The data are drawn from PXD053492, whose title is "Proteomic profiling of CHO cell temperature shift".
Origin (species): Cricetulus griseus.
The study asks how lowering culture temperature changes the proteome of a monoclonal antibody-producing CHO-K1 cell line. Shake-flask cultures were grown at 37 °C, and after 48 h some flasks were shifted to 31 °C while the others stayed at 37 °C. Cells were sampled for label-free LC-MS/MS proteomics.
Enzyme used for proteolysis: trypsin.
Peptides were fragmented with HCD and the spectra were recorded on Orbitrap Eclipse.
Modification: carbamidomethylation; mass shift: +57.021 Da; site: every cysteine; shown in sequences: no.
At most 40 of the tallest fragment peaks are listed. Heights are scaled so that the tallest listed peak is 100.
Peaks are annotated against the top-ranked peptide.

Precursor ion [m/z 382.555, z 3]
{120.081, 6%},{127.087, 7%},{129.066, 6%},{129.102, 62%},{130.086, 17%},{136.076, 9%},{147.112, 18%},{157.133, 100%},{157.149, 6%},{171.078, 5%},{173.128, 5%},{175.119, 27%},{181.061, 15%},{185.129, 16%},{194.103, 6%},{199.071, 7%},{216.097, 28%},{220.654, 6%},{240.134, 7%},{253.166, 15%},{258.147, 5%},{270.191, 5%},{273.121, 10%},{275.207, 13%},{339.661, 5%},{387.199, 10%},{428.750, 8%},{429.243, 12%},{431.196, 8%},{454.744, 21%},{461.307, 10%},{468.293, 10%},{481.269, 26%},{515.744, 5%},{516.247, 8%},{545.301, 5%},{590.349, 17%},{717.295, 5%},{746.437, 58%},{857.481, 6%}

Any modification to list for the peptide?
Negative.

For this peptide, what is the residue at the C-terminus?
K, that is, lysine.

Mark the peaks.
mz,ion
157.133,a2
129.102,y1-H2O
746.437,y7
216.097,int. SQ
481.269,y9 2+
147.112,y1
130.086,y1-NH3
590.349,y5
185.129,b2
275.207,y2
429.243,y8-NH3 2+
461.307,y4
273.121,int. SQG
428.750,y8-H2O 2+
857.481,y8-NH3

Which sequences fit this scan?
AISQGVESVKK [0.99]